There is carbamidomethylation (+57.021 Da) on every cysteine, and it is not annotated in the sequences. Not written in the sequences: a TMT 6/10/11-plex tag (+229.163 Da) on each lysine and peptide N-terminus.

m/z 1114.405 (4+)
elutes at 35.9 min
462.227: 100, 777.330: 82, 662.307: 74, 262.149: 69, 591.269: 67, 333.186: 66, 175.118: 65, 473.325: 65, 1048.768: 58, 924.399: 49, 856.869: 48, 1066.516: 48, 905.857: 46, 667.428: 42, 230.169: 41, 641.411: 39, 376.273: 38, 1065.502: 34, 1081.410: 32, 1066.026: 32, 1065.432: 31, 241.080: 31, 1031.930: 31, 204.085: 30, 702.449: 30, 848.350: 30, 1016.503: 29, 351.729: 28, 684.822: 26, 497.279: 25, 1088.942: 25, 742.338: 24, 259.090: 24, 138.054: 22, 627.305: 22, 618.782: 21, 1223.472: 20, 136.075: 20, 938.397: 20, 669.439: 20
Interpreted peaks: 136.075 [imm. Y], 175.118 [y1], 230.169 [tag ion], 241.080 [int EE-H2O], 259.090 [int EE], 262.149 [y2], 333.186 [y3], 351.729 [b2^2], 462.227 [y4], 591.269 [y5], 618.782 [b6^2], 627.305 [b7-H3PO4^2], 662.307 [y6], 702.449 [b2], 777.330 [y7], 924.399 [y8], 1223.472 [y11-H3PO4]
ID: KDHS(+79.97)DDDNDNDYGEDEEEEDDGGDS(+79.97)DFDAEEASR (fairly confident, 85%) / anything else (doubtful, 15%)
Mods: phosphorylation on S4 and phosphorylation on S25; Formula: C164[13C]8H248N44[15N]2O89P2; Intensity explained: 50%; Cleavages seen: 10 of 33; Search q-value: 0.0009; Protein's organism: Danio rerio; Residues whose order the peaks leave open: K1-D2, H3-D6, D7-D26

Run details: Sample: Danio rerio. Conditions of this sample: material: liver; extract: IMAC phosphopeptide enrichment; tmt mix: wild type and elovl6 knockout livers. Protease: trypsin. Precursors were fragmented using HCD; instrument: Q Exactive Plus.